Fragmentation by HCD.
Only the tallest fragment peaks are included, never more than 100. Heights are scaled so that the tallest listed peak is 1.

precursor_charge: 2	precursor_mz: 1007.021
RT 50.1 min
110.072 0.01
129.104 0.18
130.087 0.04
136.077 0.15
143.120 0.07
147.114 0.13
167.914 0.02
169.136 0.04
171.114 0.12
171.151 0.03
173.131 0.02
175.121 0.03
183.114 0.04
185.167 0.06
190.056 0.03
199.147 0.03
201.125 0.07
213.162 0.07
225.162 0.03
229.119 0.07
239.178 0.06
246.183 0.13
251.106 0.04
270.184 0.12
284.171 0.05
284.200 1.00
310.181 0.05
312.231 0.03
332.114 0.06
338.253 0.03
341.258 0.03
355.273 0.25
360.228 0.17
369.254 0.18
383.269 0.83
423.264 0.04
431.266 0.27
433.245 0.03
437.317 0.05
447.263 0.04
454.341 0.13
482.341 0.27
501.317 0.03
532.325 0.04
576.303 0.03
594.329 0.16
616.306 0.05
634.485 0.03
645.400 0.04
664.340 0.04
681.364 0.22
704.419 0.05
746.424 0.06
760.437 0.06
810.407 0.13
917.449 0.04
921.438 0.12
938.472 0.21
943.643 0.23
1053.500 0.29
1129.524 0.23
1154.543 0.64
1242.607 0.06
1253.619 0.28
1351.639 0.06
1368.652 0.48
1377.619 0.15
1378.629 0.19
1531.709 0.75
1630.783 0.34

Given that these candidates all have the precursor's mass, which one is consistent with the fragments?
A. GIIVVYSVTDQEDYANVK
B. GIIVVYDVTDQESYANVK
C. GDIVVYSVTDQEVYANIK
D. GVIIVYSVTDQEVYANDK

The answer is GIIVVYDVTDQESYANVK, option B.

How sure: 99%
Identified fragments:
- y1-H2O, 129.104
- y1-NH3, 130.087
- imm(Y), 136.077
- a2, 143.120
- y1, 147.114
- b2, 171.114
- int. VV-CO, 171.151
- int. VT-CO, 173.131
- int. VT-H2O, 183.114
- int. IV-CO, 185.167
- int. VV, 199.147
- int. VT, 201.125
- int. IV, 213.162
- y2, 246.183
- int. SY, 251.106
- b3, 284.200
- int. IVV, 312.231
- a4, 355.273
- y3, 360.228
- b4, 383.269
- y4, 431.266
- a5, 454.341
- b5, 482.341
- y5, 594.329
- b6, 645.400
- y6-NH3, 664.340
- y6, 681.364
- b7, 760.437
- y7, 810.407
- y8-NH3, 921.438
- y8, 938.472
- y9, 1053.500
- y10, 1154.543
- y11, 1253.619
- y12, 1368.652
- y13, 1531.709
- y14, 1630.783